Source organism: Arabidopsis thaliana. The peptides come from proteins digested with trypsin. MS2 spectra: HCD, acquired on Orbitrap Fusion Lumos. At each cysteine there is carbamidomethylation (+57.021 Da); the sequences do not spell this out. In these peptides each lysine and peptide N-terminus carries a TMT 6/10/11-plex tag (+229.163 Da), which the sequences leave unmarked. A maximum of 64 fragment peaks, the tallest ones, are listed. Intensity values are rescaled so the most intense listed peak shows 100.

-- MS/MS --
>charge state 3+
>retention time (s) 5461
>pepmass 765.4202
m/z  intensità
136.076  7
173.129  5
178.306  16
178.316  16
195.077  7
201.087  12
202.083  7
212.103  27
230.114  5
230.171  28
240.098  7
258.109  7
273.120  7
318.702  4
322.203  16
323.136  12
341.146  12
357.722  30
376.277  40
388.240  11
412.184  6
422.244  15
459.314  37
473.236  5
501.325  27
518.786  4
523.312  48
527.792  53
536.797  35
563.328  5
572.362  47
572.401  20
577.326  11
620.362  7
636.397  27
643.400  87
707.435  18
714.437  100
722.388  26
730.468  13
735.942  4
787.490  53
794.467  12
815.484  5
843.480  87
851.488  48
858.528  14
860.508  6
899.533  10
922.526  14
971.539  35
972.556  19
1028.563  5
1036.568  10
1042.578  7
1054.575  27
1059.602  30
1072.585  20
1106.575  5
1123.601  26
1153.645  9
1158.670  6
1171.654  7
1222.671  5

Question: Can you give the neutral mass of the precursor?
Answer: From (m/z − 1.00728) × 3 we get 2293.239 Da.

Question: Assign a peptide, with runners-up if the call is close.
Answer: SAIAAAEQTVSNAGSAIM(+15.99)K 0.99

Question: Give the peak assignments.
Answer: 376.277 y(1) | 523.312 y(2) | 636.397 y(3) | 318.702 y(3)^2 | 707.435 y(4) | 794.467 y(5) | 851.488 y(6) | 922.526 y(7) | 1036.568 y(8) | 518.786 y(8)^2 | 1123.601 y(9) | 1222.671 y(10) | 388.240 b(2) | 501.325 b(3) | 572.362 b(4) | 643.400 b(5) | 714.437 b(6) | 843.480 b(7) | 971.539 b(8) | 1072.585 b(9) | 1171.654 b(10) | 459.314 y(2)-64 | 572.401 y(3)-64 | 730.468 y(5)-64 | 787.490 y(6)-64 | 858.528 y(7)-64 | 1059.602 y(9)-64 | 1106.575 y(9)-17 | 1158.670 y(10)-64 | 1054.575 b(9)-18 | 1153.645 b(10)-18 | 815.484 a(7) | 201.087 internal AE | 202.083 internal SN | 212.103 internal QT-18 | 230.114 internal QT | 240.098 internal EQ-18 | 258.109 internal EQ | 273.120 internal SNA | 230.171 intact tag

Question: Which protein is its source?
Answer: Uncharacterized protein AT4g17720 (dl4895c, O23612), residues 194 to 212; it is shared, with other genes numbering 8.

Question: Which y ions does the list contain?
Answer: y1, y2, y3, y4, y5, y6, y7, y8, y9 and y10.

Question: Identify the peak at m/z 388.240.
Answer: m/z 388.240: b(2), the first 2 residues (SA), charge 1+.

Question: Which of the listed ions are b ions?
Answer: b2, b3, b4, b5, b6, b7, b8, b9 and b10.